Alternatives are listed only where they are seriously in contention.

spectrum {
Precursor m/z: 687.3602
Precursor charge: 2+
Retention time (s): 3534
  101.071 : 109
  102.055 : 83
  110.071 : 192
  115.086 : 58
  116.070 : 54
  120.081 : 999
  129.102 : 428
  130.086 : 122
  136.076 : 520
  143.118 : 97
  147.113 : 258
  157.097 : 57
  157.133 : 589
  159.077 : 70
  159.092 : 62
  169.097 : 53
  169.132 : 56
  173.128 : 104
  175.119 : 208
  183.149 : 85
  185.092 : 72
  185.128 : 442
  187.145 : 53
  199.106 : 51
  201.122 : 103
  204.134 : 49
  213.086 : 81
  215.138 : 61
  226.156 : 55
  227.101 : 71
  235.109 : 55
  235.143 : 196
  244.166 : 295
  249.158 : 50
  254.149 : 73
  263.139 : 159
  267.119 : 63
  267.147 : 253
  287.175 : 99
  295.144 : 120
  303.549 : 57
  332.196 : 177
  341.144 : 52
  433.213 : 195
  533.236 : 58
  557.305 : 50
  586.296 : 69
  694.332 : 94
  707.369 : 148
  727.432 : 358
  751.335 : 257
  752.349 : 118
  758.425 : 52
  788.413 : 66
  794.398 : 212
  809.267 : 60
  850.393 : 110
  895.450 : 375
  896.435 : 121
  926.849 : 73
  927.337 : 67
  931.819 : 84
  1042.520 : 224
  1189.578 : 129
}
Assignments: y1 +K at 147.113; y2 +P at 244.166; y7 at 707.369; y8 +S at 794.398; y9 +T at 895.450; y10 +F at 1042.520; y11 +F at 1189.578; b2 +AI at 185.128; b3 +F at 332.196; y1-H2O at 129.102; y1-NH3 at 130.086; y2-H2O at 226.156; y11-H2O^2 at 586.296; a2 at 157.133; int. GT at 159.077; int. FF-CO at 267.147; int. FF at 295.144; immonium F at 120.081
Interpretation: AIFFTSGTTGFPK (prob. 0.99)
Modified residues: none | Molecular formula: C66H96N14O18 | Matched intensity: 51% | Measured neutral mass: 1372.706 Da | Residues the ladder does not order: A1-I2, G7-F11

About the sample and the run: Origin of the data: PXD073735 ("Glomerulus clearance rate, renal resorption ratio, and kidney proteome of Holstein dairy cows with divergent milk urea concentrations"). The sample derives from Bos taurus. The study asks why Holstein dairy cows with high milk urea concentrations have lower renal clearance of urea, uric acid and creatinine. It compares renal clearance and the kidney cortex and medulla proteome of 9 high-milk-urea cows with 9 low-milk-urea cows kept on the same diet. The digesting enzyme was trypsin. Spectra from Q Exactive HF.